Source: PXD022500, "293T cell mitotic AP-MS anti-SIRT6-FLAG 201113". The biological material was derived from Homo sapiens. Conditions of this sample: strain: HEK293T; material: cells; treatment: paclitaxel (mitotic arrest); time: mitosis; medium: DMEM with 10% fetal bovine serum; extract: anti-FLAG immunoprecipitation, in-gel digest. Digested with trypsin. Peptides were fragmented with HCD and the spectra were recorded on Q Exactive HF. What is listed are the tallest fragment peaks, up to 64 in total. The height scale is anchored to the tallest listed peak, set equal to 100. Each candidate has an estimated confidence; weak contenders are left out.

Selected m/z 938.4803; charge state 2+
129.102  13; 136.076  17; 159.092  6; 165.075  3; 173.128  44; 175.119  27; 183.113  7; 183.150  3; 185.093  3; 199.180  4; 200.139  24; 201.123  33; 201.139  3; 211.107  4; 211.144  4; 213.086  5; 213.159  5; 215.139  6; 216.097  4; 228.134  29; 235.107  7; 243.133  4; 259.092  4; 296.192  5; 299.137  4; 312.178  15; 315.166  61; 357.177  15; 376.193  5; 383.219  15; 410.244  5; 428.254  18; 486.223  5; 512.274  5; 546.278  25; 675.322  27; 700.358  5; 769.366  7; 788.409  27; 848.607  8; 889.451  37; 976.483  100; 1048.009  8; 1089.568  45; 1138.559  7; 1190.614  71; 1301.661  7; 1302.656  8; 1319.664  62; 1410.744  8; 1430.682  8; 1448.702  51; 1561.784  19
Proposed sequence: SLNLEETLSTLEYAHR (0.99)
Precursor error: +4.6 ppm
Matched intensity: 86%
Organism: Homo sapiens
Measured neutral mass: 1874.946 Da
Termini: one end was not made by the enzyme
Residues the ladder does not order: S1-L2
Assigned peaks: 175.119: y(1), 312.178: y(2), 383.219: y(3), 546.278: y(4), 675.322: y(5), 788.409: y(6), 889.451: y(7), 976.483: y(8), 1089.568: y(9), 1190.614: y(10), 1319.664: y(11), 1448.702: y(12), 1561.784: y(13), 201.123: b(2), 315.166: b(3), 428.254: b(4), 1430.682: y(12)-H2O, 183.113: b(2)-H2O, 410.244: b(4)-H2O, 769.366: b(7)-H2O, 173.128: a(2), 200.139: int LN-CO, 215.139: int TL, 228.134: int LN, 235.107: int YA, 243.133: int LE, 259.092: int EE, 357.177: int NLE, 486.223: int NLEE, 136.076: immonium Y